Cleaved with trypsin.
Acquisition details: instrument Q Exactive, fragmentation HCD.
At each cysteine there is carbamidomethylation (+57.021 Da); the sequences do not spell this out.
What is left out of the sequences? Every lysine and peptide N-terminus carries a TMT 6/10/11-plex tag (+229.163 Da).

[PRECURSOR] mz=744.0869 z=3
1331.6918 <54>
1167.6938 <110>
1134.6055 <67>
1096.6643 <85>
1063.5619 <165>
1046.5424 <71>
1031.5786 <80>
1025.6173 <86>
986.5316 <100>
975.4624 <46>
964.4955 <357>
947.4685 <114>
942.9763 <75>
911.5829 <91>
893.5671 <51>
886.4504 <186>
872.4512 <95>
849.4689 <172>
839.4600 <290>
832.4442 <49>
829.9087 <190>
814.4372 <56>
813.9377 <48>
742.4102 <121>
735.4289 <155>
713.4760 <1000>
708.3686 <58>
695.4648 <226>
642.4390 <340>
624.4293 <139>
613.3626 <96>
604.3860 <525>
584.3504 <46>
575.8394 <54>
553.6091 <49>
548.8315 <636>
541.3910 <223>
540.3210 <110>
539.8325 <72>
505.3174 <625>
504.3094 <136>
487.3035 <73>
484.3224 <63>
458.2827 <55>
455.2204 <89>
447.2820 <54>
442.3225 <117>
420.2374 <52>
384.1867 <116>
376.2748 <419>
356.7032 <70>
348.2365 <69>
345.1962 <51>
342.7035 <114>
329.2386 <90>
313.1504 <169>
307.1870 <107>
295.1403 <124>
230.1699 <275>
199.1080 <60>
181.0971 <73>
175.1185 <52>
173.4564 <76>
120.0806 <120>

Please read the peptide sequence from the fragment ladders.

Since the precursor at m/z 744.0869 has charge 3+, its neutral mass is 2229.239 Da.

We read the y series from the C-terminus, starting from water plus a proton (19.018):
y1 376.2748: +357.2570 = K(+229.16)
y2 505.3174: +129.0426 = E
y3 604.3860: +99.0686 = V
y4 735.4289: +131.0429 = M
y5 849.4689: +114.0400 = N
y6 964.4955: +115.0266 = D
y7 1063.5619: +99.0664 = V
y8 1134.6055: +71.0436 = A
Intact peptide (MH+) less the final y ion: 1095.64 = a stretch that the mass alone does not identify

Stepping through the b ions from the N-terminus, beginning from a proton (1.007):
b1 329.2386: +328.2313 = V with the terminal +229.16
b2 442.3225: +113.0839 = L/I
b3 541.3910: +99.0685 = V
b4 642.4390: +101.0480 = T
b5 713.4760: +71.0370 = A
b7 911.5829: +198.1069 = perhaps P + T (order unknown)
b8 1025.6173: +114.0344 = N
b9 1096.6643: +71.0470 = A
b10 1167.6938: +71.0295 = A

These steps get as far as VLVTA{198.1069}NAAVDNMVEK, leaving the gaps open. L = Leu or Ile.

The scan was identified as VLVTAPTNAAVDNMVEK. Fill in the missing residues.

PT weighs 198.100, for the gap of 198.1069.
Peptide mass: 2229.244 Da (calculated).

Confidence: almost certain, 99%
Peak annotations:
y1 376.2748
y2 505.3174
y3 604.3860
y4 735.4289
y5 849.4689
y6 964.4955
y7 1063.5619
y8 1134.6055
b1 329.2386
b2 442.3225
b3 541.3910
b4 642.4390
b5 713.4760
b7 911.5829
b8 1025.6173
b9 1096.6643
b10 1167.6938
y2-H2O 487.3035
y5-NH3 832.4442
y6-NH3 947.4685
y7-NH3 1046.5424
y15-NH3++ 886.4504
b4-H2O 624.4293
b5-H2O 695.4648
b7-H2O 893.5671
internal PT-H2O 181.0971
internal PT 199.1080
internal PTN-H2O 295.1403
internal PTN 313.1504
internal APTN 384.1867
cleaved tag 230.1699